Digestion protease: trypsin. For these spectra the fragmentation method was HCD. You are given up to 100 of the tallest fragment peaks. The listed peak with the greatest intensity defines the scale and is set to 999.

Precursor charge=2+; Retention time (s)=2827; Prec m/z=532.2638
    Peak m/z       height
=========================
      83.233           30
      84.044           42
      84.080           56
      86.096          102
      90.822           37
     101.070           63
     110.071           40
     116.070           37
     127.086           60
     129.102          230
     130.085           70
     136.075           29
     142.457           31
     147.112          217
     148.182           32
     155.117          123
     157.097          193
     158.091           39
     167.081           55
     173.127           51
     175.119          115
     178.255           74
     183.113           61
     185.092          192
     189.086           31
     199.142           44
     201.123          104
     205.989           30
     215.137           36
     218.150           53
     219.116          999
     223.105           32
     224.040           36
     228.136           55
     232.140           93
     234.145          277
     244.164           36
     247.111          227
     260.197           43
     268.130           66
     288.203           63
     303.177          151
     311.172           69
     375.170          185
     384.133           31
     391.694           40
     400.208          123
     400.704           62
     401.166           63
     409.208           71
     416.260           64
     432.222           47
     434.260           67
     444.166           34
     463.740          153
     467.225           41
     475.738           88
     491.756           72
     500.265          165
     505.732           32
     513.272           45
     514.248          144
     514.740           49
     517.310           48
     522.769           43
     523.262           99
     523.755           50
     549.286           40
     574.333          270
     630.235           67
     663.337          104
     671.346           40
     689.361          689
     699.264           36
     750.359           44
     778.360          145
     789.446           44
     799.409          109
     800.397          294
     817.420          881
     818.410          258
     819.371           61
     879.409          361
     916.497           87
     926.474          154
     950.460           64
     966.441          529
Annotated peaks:
175.119	y1+
232.140	y2+
303.177	y3+
416.260	y4+
517.310	y5+
574.333	y6+
689.361	y7+
817.420	y8+
409.208	y8++
916.497	y9+
247.111	b2+
375.170	b3+
158.091	y1-NH3+
671.346	y7-H2O+
799.409	y8-H2O+
800.397	y8-NH3+
400.208	y8-H2O++
400.704	y8-NH3++
183.113	b2-CH4SO+
311.172	b3-CH4SO+
219.116	a2+
500.265	precursor-CH4SO++
523.262	precursor-H2O++
523.755	precursor-NH3++
215.137	internal TI
228.136	internal VQ
84.044	immonium Q-NH3
86.096	immonium L/I
101.070	immonium Q
Top hit: M[Oxidation]VQN[Deamidated]GTIAGR
Probability: 0.99
Modifications: oxidation on M1 and deamidation on N4; Chemical formula: C42H74N14O16S; Calculated mass: 1062.5128 Da; Share of listed intensity explained: 50%; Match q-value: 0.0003; Stretches of unproven order: none